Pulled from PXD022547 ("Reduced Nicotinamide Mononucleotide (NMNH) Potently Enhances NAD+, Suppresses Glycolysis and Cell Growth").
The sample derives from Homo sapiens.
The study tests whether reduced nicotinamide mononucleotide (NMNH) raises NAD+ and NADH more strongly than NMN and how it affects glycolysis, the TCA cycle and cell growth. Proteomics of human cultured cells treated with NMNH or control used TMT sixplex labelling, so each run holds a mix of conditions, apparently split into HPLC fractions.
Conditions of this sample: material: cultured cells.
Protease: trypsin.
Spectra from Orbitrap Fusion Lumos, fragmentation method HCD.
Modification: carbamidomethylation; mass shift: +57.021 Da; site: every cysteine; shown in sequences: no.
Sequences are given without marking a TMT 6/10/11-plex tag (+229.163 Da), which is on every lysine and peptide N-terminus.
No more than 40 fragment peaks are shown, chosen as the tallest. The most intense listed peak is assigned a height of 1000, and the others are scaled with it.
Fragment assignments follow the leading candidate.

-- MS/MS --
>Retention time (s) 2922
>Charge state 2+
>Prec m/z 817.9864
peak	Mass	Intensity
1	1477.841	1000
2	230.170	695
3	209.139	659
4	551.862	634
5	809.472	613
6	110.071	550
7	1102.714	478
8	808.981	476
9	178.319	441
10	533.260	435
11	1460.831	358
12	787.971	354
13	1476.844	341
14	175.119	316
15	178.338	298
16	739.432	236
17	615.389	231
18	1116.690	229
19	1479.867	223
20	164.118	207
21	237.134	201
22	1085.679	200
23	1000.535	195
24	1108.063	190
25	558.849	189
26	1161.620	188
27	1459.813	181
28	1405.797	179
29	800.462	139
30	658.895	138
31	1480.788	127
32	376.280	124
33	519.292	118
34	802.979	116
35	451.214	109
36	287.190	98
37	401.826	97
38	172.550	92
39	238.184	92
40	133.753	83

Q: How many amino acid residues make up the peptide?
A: Its length is 11 residues.

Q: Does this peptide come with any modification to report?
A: No, there is none to report.

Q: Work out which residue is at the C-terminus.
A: R, arginine.

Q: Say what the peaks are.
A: 175.119 -> y1 +R; 519.292 -> y5; 1102.714 -> y8 +KIL; 551.862 -> y8^2; 287.190 -> b1 +G; 533.260 -> b3 +MD; 1116.690 -> b6 +KIL; 558.849 -> b6^2; 615.389 -> b7^2 +L; 658.895 -> b8^2 +S; 1460.831 -> b10 +SG; 1085.679 -> y8-NH3; 808.981 -> prec-H2O^2; 809.472 -> prec-NH3^2; 230.170 -> tag ion

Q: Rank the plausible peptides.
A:
1. GMDKILLSSGR (firm, 98%)